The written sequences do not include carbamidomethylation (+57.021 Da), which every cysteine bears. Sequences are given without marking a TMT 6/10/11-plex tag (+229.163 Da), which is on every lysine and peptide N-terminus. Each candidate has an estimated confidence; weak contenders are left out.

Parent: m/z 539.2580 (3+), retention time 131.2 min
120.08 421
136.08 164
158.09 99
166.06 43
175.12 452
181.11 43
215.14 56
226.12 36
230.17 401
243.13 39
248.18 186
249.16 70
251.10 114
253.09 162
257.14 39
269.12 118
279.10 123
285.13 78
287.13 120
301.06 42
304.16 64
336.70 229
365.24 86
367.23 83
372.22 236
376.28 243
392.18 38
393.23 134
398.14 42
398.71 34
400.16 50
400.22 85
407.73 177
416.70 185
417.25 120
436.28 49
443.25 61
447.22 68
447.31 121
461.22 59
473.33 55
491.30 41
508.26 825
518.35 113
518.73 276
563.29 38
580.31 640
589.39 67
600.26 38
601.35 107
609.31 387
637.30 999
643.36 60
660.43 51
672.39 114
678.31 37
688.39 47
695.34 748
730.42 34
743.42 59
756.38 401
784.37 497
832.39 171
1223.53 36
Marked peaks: 175.12 y(1) +R, 304.16 y(2) +E, 417.25 y(3) +L, 580.31 y(4) +Y, 695.34 y(5) +D, 832.39 y(6) +H, 416.70 y(6)++, 1223.53 y(9) +DEF, 393.23 b(1) +Y, 508.26 b(2) +D, 637.30 b(3) +E, 784.37 b(4) +F, 461.22 b(5)++ +H, 518.73 b(6)++ +D, 600.26 b(7)++ +Y, 158.09 y(1)-NH3, 287.13 y(2)-NH3, 400.22 y(3)-NH3, 563.29 y(4)-NH3, 678.31 y(5)-NH3, 365.24 a(1), 609.31 a(3), 756.38 a(4), 215.14 internal LE-CO, 243.13 internal LE, 251.10 internal DY-CO, 253.09 internal HD, 257.14 internal FH-CO, 279.10 internal DY, 285.13 internal FH, 392.18 internal DYL, 400.16 internal FHD, 120.08 imm F, 136.08 imm Y, 230.17 cleaved tag
Match: YDEFHDYLER
Confidence in the match: 99%
Mods: only the fixed ones | Elemental formula: C71[13C]4H103N16[15N]O23 | Share of listed intensity explained: 76% | Cleavages seen: 9 of 9 | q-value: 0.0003 | Species: Homo sapiens | Measured neutral mass: 1614.752 Da

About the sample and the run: Derived from Homo sapiens. The peptides come from proteins digested with trypsin. Fragmentation: HCD; instrument: Q Exactive.